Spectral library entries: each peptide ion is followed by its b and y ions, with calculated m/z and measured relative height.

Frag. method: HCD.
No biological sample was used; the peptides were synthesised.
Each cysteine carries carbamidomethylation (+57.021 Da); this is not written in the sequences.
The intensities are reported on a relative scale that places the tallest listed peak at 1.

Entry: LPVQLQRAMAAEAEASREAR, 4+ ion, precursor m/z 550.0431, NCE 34
175.119: 0.46 y1
211.144: 0.10 b2
246.156: 0.15 y2
266.154: 0.03 y4^2
310.213: 0.02 b3
345.188: 0.09 y6^2
445.228: 0.10 y8^2
506.920: 0.02 y14^3
519.300: 0.03 b9^2
531.300: 0.77 y4
580.786: 0.10 y11^2
587.300: 0.27 y16^3
608.325: 0.04 b17^3
629.987: 1.00 y17^3
663.009: 0.80 y18^3
689.369: 0.09 y6
690.377: 0.06 b13^2
695.360: 0.72 y19^3

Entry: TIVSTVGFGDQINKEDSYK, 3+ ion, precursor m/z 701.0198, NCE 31
147.113: 0.24 y1
199.108: 0.03 y3^2
215.139: 0.56 b2
310.176: 0.09 y2
314.207: 0.02 b3
397.208: 0.25 y3
401.239: 0.04 b4
512.235: 0.11 y4
562.783: 0.06 y9^2
620.296: 0.04 y10^2
641.278: 0.13 y5
648.807: 0.18 y11^2
722.341: 0.26 y12^2
750.852: 1.00 y13^2
769.373: 0.10 y6
800.386: 0.57 y14^2
850.910: 0.35 y15^2
883.416: 0.23 y7
894.426: 0.94 y16^2
943.960: 0.59 y17^2
996.500: 0.11 y8
1124.558: 0.09 y9
1239.585: 0.06 y10
1296.607: 0.23 y11
1443.675: 0.07 y12
1500.697: 0.19 y13
1599.765: 0.03 y14

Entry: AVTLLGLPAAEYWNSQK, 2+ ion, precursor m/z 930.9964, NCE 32
147.113: 0.01 y1
171.113: 0.08 b2
272.160: 0.26 b3
275.171: 0.01 y2
362.203: 0.05 y3
385.245: 0.18 b4
476.246: 0.15 y4
498.329: 0.07 b5
555.350: 0.17 b6
597.283: 0.05 y10^2
653.825: 0.01 y11^2
662.326: 0.16 y5
668.434: 0.04 b7
825.389: 0.13 y6
954.432: 0.06 y7
1025.469: 0.07 y8
1096.506: 0.04 y9
1193.559: 1.00 y10
1306.643: 0.07 y11
1363.664: 0.27 y12
1476.748: 0.06 y13
1589.832: 0.01 y14
1690.880: 0.01 y15

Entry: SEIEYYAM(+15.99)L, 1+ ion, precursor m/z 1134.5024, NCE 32
217.082: 0.73 b2
279.137: 0.96 y2
330.166: 0.66 b3
350.174: 0.52 y3
459.209: 1.00 b4
513.238: 0.31 y4
622.272: 0.47 b5
676.301: 0.12 y5
785.335: 0.14 b6
856.372: 0.14 b7

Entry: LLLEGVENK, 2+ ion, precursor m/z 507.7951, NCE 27
147.113: 0.02 y1
227.175: 0.87 b2
245.137: 0.01 y4^2
261.156: 0.12 y2
338.169: 0.01 y6^2
340.259: 0.09 b3
390.198: 0.08 y3
394.711: 0.15 y7^2
451.253: 0.04 y8^2
469.302: 0.03 b4
489.267: 0.03 y4
526.324: 0.01 b5
546.288: 0.39 y5
625.392: 0.01 b6
675.331: 0.39 y6
754.435: 0.01 b7
788.415: 1.00 y7
868.477: 0.01 b8
901.499: 0.13 y8

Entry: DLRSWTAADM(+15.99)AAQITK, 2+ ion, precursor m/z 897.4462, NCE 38
147.113: 0.55 y1
229.118: 0.15 b2
248.160: 0.62 y2
361.245: 0.15 y3
385.219: 0.13 b3
508.743: 0.21 b9^2
658.331: 0.17 b5
759.378: 0.22 b6
830.416: 0.35 b7
901.453: 0.38 b8
1016.480: 1.00 b9

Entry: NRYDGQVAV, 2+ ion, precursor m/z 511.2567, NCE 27
118.086: 0.16 y1
189.123: 0.44 y2
288.192: 0.06 y3
367.664: 0.25 b6^2
417.199: 0.27 b7^2
452.717: 0.09 b8^2
549.242: 0.06 b4
606.263: 0.03 b5
734.322: 1.00 b6
833.390: 0.85 b7
904.427: 0.26 b8

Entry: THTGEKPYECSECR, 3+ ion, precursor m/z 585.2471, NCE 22
239.114: 0.47 b2
335.150: 0.02 y2
340.162: 0.08 b3
356.131: 0.02 y5^2
457.722: 0.02 b8^2
464.192: 0.01 y3
522.243: 0.03 b9^2
550.710: 0.05 y8^2
551.224: 0.05 y4
602.259: 0.02 b10^2
614.758: 0.01 y9^2
654.321: 0.01 b6
679.279: 0.01 y10^2
707.790: 0.19 y11^2
710.296: 0.01 b12^2
711.255: 0.05 y5
758.314: 1.00 y12^2
840.297: 0.03 y6
1100.414: 0.04 y8

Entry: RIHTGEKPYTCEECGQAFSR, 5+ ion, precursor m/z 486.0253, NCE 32
175.119: 0.16 y1
204.129: 0.14 b3^2
205.113: 0.05 y3^2
240.632: 0.02 y4^2
254.653: 0.03 b4^2
262.151: 0.31 y2
270.192: 0.04 b2
347.685: 0.03 b6^2
395.212: 0.05 b10^3
407.251: 0.13 b3
409.219: 0.74 y3
411.733: 0.05 b7^2
448.556: 0.19 b11^3
480.257: 1.00 y4
491.570: 0.20 b12^3
534.584: 0.10 b13^3
541.791: 0.08 b9^2
592.315: 0.20 b10^2
608.315: 0.12 y5
665.337: 0.13 y6
694.363: 0.10 b6
736.851: 0.30 b12^2
822.458: 0.07 b7